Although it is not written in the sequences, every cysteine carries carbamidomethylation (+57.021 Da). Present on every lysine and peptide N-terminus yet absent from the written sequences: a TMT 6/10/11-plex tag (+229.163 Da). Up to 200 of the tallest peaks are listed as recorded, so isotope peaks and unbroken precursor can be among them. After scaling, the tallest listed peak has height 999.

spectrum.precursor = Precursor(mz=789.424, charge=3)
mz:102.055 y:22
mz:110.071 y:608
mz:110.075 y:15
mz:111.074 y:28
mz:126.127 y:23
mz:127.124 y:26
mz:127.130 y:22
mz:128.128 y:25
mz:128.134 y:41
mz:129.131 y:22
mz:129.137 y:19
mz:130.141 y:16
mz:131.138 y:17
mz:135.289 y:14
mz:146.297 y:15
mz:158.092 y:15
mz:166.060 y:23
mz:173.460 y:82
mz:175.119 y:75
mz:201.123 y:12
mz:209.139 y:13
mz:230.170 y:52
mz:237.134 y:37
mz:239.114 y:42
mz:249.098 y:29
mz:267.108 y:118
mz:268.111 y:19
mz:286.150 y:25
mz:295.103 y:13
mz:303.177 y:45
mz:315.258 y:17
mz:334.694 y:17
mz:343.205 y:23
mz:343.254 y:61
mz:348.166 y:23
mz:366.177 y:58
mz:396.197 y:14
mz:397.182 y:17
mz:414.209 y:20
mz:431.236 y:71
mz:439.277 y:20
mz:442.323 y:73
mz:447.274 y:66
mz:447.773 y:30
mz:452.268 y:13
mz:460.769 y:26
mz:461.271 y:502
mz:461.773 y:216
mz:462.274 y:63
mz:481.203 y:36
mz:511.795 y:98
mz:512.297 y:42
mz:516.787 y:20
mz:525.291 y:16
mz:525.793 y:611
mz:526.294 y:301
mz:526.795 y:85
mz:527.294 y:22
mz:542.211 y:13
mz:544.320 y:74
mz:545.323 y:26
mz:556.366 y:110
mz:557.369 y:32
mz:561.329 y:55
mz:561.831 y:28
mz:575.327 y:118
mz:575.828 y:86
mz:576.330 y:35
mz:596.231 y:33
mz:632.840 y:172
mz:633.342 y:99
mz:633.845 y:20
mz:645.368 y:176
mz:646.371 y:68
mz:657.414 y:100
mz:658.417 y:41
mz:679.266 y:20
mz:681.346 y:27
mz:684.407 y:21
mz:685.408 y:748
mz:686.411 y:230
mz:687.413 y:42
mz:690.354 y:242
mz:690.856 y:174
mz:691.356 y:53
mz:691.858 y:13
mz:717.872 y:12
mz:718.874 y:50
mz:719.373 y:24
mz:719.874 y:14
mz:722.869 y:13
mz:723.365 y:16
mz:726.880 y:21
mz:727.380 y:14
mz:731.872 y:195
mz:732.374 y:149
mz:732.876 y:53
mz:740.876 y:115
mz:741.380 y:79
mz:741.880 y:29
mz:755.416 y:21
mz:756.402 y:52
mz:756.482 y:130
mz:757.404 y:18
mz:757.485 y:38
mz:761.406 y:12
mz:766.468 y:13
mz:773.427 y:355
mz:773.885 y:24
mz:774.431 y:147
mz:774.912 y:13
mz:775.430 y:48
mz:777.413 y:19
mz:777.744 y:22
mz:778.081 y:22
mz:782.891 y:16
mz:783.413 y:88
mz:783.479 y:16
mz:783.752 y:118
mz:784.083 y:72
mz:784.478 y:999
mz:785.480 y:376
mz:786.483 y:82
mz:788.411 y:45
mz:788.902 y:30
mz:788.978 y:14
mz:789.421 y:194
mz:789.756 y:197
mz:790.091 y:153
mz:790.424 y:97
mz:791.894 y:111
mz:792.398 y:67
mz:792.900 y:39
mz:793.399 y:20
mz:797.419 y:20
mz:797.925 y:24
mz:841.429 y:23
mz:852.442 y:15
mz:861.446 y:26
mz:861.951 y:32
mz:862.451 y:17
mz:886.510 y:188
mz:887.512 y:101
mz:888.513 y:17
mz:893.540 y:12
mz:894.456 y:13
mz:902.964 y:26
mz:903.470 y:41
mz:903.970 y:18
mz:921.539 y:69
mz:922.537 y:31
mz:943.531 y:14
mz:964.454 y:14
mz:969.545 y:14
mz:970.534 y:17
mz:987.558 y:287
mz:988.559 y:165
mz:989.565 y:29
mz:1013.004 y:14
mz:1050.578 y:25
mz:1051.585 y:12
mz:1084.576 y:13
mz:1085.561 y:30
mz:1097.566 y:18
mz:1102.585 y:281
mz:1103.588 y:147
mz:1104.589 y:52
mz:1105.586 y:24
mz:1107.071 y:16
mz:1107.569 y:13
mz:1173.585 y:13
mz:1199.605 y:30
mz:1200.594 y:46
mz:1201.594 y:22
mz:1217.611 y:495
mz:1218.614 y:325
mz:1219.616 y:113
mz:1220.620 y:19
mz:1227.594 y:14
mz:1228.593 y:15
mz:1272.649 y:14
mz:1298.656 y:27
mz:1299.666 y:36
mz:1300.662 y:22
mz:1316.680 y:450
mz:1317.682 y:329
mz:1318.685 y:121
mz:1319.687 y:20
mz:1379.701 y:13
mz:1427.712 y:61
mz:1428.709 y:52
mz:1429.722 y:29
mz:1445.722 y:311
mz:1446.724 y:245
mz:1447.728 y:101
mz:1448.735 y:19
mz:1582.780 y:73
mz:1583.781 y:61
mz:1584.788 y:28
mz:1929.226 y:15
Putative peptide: LVNEVHEVDDTIQTLQQR (99%)
Modified residues: only the fixed ones; Formula: C98[13C]4H169N28[15N]O35; Bonds covered: 17 of 17; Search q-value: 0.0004; Taxon: Homo sapiens; Precursor neutral mass: 2365.250 Da
Fragment annotation: 175.119 y1 +R, 303.177 y2 +Q, 431.236 y3 +Q, 544.320 y4 +L, 645.368 y5 +T, 773.427 y6 +Q, 886.510 y7 +I, 987.558 y8 +T, 1102.585 y9 +D, 1217.611 y10 +D, 1316.680 y11 +V, 1445.722 y12 +E, 723.365 y12^2+, 1582.780 y13 +H, 791.894 y13^2+, 841.429 y14^2+ +V, 343.254 b1 +L, 442.323 b2 +V, 556.366 b3 +N, 685.408 b4 +E, 784.478 b5 +V, 921.539 b6 +H, 461.271 b6^2+, 1050.578 b7 +E, 525.793 b7^2+, 575.327 b8^2+ +V, 632.840 b9^2+ +D, 1379.701 b10 +D, 690.354 b10^2+, 740.876 b11^2+ +T, 797.419 b12^2+ +I, 861.446 b13^2+ +Q, 158.092 y1-NH3, 286.150 y2-NH3, 414.209 y3-NH3, 755.416 y6-H2O, 756.402 y6-NH3, 969.545 y8-H2O, 970.534 y8-NH3, 1084.576 y9-H2O, 1085.561 y9-NH3, 1199.605 y10-H2O, 1200.594 y10-NH3, 1427.712 y12-H2O, 782.891 y13-H2O^2+, 766.468 b5-H2O, 452.268 b6-H2O^2+, 516.787 b7-H2O^2+, 681.346 b10-H2O^2+, 731.872 b11-H2O^2+, 852.442 b13-H2O^2+, 902.964 b14-H2O^2+, 315.258 a1, 657.414 a4, 756.482 a5, 893.540 a6, 783.413 precursor-H2O^3+, 789.421 precursor^3+, 209.139 int VH-CO, 237.134 int VH, 239.114 int HE-CO, 249.098 int HE-H2O, 267.108 int HE, 348.166 int EVH-H2O, 366.177 int EVH, 481.203 int HEVD, 102.055 imm E, 110.071 imm H, 230.170 whole tag, 126.127 reporter, 127.124 reporter, 127.130 reporter, 128.128 reporter, 128.134 reporter, 129.131 reporter, 129.137 reporter, 130.141 reporter, 131.138 reporter, 111.074 imm H 13C, 268.111 int HE 13C, 461.773 b6^2+ 13C, 462.274 b6^2+ 13C2, 526.294 b7^2+ 13C, 526.795 b7^2+ 13C2, 527.294 b7^2+ 13C3, 545.323 y4 13C, 557.369 b3 13C, 575.828 b8^2+ 13C, 576.330 b8^2+ 13C2, 633.342 b9^2+ 13C, 633.845 b9^2+ 13C2, 646.371 y5 13C, 658.417 a4 13C, 686.411 b4 13C, 687.413 b4 13C2, 690.856 b10^2+ 13C, 691.356 b10^2+ 13C2, 691.858 b10^2+ 13C3, 732.374 b11-H2O^2+ 13C, 732.876 b11-H2O^2+ 13C2, 741.380 b11^2+ 13C, 741.880 b11^2+ 13C2, 757.404 y6-NH3 13C, 757.485 a5 13C, 774.431 y6 13C, 775.430 y6 13C2, 783.752 precursor-H2O^3+ 13C, 784.083 precursor-H2O^3+ 13C2, 785.480 b5 13C, 786.483 b5 13C2, 789.756 precursor^3+ 13C, 790.091 precursor^3+ 13C2, 790.424 precursor^3+ 13C3, 792.398 y13^2+ 13C, 792.900 y13^2+ 13C2, 793.399 y13^2+ 13C3, 797.925 b12^2+ 13C, 861.951 b13^2+ 13C, 862.451 b13^2+ 13C2, 887.512 y7 13C, 888.513 y7 13C2, 903.470 b14-H2O^2+ 13C, 903.970 b14-H2O^2+ 13C2, 922.537 b6 13C, 988.559 y8 13C, 989.565 y8 13C2, 1051.585 b7 13C, 1103.588 y9 13C, 1104.589 y9 13C2, 1105.586 y9 13C3, 1201.594 y10-NH3 13C, 1218.614 y10 13C, 1219.616 y10 13C2, 1220.620 y10 13C3, 1317.682 y11 13C, 1318.685 y11 13C2, 1319.687 y11 13C3, 1428.709 y12-H2O 13C, 1429.722 y12-H2O 13C2, 1446.724 y12 13C, 1447.728 y12 13C2, 1448.735 y12 13C3, 1583.781 y13 13C, 1584.788 y13 13C2

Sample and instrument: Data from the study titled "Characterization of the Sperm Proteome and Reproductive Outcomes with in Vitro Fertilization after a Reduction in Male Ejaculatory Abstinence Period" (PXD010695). The sample analysed here came from Homo sapiens. Sample conditions: material: sperm from semen; clinical group: normal. Proteins were digested with trypsin. The instrument in this experiment was Orbitrap Fusion; ions were fragmented by HCD.